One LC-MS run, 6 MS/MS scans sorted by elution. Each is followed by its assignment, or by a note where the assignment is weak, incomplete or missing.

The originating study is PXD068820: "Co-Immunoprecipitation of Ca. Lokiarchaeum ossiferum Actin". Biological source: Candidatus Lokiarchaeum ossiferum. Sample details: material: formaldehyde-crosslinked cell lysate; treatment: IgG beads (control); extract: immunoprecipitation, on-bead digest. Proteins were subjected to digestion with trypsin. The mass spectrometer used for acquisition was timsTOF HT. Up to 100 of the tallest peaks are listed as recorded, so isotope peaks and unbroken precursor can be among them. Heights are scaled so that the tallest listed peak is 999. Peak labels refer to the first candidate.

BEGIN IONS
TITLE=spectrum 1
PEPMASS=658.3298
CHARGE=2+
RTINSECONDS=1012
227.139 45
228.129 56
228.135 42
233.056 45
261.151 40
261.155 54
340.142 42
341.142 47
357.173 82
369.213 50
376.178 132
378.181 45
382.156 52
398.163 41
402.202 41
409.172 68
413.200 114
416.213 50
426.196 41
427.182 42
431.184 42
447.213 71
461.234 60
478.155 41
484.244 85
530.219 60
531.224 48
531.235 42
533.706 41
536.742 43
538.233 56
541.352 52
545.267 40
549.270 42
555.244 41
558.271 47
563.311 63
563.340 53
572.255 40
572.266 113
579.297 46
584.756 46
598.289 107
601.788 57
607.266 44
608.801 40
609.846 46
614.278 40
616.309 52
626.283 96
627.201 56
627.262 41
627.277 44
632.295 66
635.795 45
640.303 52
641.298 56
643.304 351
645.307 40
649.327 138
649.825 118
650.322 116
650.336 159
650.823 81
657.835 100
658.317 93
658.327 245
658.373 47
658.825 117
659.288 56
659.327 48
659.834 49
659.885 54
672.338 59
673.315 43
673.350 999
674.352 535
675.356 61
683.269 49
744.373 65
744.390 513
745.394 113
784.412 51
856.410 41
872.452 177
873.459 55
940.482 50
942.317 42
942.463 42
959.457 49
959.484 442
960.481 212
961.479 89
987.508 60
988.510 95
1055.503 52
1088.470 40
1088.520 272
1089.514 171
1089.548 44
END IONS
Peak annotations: nothing assigned
Top candidate: unassigned

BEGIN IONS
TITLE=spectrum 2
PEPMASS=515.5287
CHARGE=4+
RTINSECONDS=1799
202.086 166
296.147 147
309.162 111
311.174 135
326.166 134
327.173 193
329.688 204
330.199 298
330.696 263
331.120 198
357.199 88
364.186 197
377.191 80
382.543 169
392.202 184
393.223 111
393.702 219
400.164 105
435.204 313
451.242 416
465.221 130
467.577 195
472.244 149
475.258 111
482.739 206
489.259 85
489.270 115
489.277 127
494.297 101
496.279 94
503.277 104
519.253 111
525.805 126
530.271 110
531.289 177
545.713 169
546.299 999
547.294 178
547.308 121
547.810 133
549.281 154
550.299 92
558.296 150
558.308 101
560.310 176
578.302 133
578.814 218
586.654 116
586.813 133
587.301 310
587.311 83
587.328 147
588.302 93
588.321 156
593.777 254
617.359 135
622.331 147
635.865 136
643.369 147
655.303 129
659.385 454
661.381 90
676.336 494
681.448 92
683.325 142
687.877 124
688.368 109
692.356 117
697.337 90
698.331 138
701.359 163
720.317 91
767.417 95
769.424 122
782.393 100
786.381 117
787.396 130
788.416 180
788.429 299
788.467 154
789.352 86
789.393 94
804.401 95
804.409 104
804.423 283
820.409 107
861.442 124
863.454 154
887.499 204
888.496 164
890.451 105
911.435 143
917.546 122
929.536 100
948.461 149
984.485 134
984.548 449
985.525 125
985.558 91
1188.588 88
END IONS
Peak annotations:
489.277 → y5
546.299 → y6 +G
659.385 → y7 +I
330.199 → y7^2
788.429 → y8 +E
887.499 → y9 +V
984.548 → y10 +P
635.865 → y13^2 +TGK
622.331 → y19^3
393.223 → b4
587.301 → b6 +HG
789.393 → b8 +VC
586.813 → b12^2
467.577 → b14^3 +VE
472.244 → y5-NH3
547.810 → y11-H2O^2
465.221 → b10-H2O^2
578.302 → b12-NH3^2
692.356 → b14-NH3^2
496.279 → int(PVEIG)
587.311 → b12^2 isotope
588.302 → b6 isotope
888.496 → y9 isotope
985.558 → y10 isotope
Top candidate: GHVVHGVCTGKPVEIGGSLGR [99%]

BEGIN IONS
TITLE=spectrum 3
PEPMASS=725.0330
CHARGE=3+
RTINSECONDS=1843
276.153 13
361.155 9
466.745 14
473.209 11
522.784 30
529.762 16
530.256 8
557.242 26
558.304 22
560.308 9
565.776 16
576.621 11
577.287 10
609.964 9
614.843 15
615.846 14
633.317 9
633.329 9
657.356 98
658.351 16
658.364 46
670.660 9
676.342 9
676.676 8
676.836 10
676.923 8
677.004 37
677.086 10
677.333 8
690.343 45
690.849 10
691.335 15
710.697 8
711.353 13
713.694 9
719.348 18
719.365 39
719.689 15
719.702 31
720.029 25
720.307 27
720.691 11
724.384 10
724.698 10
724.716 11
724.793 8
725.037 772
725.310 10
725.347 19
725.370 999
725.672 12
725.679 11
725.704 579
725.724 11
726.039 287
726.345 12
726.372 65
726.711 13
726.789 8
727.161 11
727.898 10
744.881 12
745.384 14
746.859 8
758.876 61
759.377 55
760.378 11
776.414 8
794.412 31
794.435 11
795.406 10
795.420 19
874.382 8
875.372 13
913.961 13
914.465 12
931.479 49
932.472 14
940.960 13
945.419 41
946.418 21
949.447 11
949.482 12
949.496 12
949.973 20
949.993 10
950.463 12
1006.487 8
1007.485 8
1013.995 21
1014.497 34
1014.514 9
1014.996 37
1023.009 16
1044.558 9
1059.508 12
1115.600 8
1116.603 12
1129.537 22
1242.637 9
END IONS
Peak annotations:
276.153 → y2 +EK
560.308 → y5 +NVA
657.356 → y6 +P
794.412 → y7 +H
931.479 → y8 +H
1044.558 → y9 +I
522.784 → y9^2
1115.600 → y10 +A
558.304 → y10^2
614.843 → y11^2 +I
557.242 → b4
720.307 → b5 +Y
874.382 → b7 +PG
945.419 → b8 +A
473.209 → b8^2
529.762 → b9^2 +I
1129.537 → b10 +A
1242.637 → b11 +I
690.343 → b12^2 +H
758.876 → b13^2 +H
913.961 → b16^2 +PNV
949.482 → b17^2 +A
1013.995 → b18^2 +E
776.414 → y7-H2O
940.960 → b17-NH3^2
719.365 → precursor-NH3^3
725.037 → precursor^3
658.364 → y6 isotope
690.849 → b12^2 isotope
719.702 → precursor-NH3^3 isotope
725.370 → precursor^3 isotope
725.704 → precursor^3 2nd isotope
726.039 → precursor^3 3rd isotope
759.377 → b13^2 isotope
795.420 → y7 isotope
914.465 → b16^2 isotope
946.418 → b8 isotope
949.993 → b17^2 isotope
1014.497 → b18^2 isotope
1014.996 → b18^2 2nd isotope
Top candidate: (+43.01)-RDQNYPGAIAIHHPNVAEK [45%]

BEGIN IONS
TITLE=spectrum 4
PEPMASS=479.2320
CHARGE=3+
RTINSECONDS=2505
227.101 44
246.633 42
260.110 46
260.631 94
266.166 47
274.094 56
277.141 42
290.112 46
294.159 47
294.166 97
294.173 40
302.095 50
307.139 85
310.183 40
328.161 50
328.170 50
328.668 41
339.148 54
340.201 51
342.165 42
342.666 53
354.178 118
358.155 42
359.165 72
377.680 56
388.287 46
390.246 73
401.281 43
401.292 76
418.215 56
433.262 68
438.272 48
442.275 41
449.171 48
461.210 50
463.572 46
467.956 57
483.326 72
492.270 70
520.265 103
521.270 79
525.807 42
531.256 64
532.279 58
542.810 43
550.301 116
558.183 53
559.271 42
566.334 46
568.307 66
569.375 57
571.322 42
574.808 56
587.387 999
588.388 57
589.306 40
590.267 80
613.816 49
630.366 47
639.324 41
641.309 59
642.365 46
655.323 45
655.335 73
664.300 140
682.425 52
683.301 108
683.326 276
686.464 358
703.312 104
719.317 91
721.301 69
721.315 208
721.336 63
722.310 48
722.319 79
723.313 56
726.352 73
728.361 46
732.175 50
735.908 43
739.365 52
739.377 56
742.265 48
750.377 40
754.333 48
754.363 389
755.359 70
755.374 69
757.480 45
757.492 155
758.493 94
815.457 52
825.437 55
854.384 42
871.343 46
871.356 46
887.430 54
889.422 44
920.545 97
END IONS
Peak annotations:
307.139 → y2 +C(+57.02)K
664.300 → y5 +DEL
721.315 → y6 +G
354.178 → b3 +SLH(+15.99)
568.307 → b5 +TL
887.430 → b8 +FGD
290.112 → y2-NH3
531.256 → y4-H2O
703.312 → y6-H2O
550.301 → b5-H2O
722.319 → y6 isotope
Top candidate: SLH(+15.99)TLFGDELC(+57.02)K [35%]

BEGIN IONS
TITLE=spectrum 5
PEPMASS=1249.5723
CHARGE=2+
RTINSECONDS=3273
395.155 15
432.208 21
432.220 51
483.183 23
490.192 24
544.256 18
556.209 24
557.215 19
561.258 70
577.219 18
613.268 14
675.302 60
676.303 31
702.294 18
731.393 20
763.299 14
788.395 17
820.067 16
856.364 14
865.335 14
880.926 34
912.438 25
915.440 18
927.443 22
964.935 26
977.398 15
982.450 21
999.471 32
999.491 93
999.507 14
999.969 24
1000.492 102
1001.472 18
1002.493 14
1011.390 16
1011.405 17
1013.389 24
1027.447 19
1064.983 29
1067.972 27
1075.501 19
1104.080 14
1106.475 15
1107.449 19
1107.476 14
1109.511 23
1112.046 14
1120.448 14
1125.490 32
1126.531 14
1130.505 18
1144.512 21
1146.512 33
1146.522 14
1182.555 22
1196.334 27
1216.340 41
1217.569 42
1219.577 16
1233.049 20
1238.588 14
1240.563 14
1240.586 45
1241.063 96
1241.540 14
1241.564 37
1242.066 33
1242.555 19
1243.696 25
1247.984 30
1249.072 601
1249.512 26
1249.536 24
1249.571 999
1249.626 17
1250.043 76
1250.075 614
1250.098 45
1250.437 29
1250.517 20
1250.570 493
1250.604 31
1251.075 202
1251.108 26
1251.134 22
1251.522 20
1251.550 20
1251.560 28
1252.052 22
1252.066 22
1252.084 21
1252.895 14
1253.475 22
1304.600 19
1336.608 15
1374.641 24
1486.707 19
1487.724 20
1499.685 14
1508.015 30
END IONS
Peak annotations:
432.220 → y3 +EQR
561.258 → y4 +E
675.302 → y5 +N
788.395 → y6 +L
999.491 → y8 +PN
1146.522 → y9 +M(+15.99)
1486.707 → y12 +ILN
1125.490 → b9
1238.588 → b10 +L
982.450 → y8-NH3
880.926 → y14-H2O^2
556.209 → b5-NH3
702.294 → b6-H2O
865.335 → b7-H2O
1217.569 → precursor-CH4SO^2
1240.563 → precursor-H2O^2
1241.063 → precursor-NH3^2
1249.571 → precursor^2
676.303 → y5 isotope
1000.492 → y8 isotope
1241.564 → precursor-NH3^2 isotope
1242.066 → precursor-NH3^2 2nd isotope
1250.075 → precursor^2 isotope
Top candidate: (+43.01)-DQQSAFYEILNM(+15.99)PNLNEEQR [75%]

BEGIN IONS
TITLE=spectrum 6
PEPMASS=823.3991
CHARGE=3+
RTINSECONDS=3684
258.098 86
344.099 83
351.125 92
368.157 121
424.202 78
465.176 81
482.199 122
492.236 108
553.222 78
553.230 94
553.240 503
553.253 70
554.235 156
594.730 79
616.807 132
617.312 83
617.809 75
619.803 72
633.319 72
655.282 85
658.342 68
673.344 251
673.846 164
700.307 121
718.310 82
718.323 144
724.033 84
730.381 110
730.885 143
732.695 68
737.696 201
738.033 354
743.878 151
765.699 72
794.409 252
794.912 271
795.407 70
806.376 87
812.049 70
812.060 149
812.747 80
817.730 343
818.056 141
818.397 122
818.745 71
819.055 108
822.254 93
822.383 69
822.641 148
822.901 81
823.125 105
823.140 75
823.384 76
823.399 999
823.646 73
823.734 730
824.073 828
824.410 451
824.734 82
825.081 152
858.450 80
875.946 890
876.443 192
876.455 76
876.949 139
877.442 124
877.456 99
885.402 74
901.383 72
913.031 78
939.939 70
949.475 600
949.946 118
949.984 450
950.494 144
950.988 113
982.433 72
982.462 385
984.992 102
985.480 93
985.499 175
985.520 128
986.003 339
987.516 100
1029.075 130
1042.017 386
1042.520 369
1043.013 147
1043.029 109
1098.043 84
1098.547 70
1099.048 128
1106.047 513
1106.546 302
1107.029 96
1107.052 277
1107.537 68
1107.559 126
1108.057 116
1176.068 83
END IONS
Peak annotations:
885.402 → y7
982.462 → y8 +P
616.807 → y10^2 +HL
673.344 → y11^2 +L
794.409 → y13^2 +EI
875.946 → y14^2 +Y
949.475 → y15^2 +F
984.992 → y16^2 +A
1042.017 → y17^2 +N
1106.047 → y18^2 +Q
737.696 → y18^3
718.310 → b6
743.878 → b12^2
368.157 → b3-H2O
482.199 → b4-H2O
553.240 → b5-H2O
700.307 → b6-H2O
817.730 → precursor-NH3^3
823.399 → precursor^3
617.312 → y10^2 isotope
617.809 → y10^2 2nd isotope
673.846 → y11^2 isotope
738.033 → y18^3 isotope
794.912 → y13^2 isotope
795.407 → y13^2 2nd isotope
823.734 → precursor^3 isotope
824.073 → precursor^3 2nd isotope
824.410 → precursor^3 3rd isotope
876.443 → y14^2 isotope
876.455 → y14^2 isotope
876.949 → y14^2 2nd isotope
877.456 → y14^2 3rd isotope
949.984 → y15^2 isotope
950.494 → y15^2 2nd isotope
950.988 → y15^2 3rd isotope
985.499 → y16^2 isotope
986.003 → y16^2 2nd isotope
1042.520 → y17^2 isotope
1043.013 → y17^2 2nd isotope
1043.029 → y17^2 2nd isotope
1106.546 → y18^2 isotope
1107.052 → y18^2 2nd isotope
1107.559 → y18^2 3rd isotope
Top candidate: EQQNAFYEILHLPN(-17.03)LNEEQR [25%] or EQQNAFYEILHLPNLN(-17.03)EEQR [25%] or EQQNAFYEILHLPNLNEEQ(-17.03)R [20%]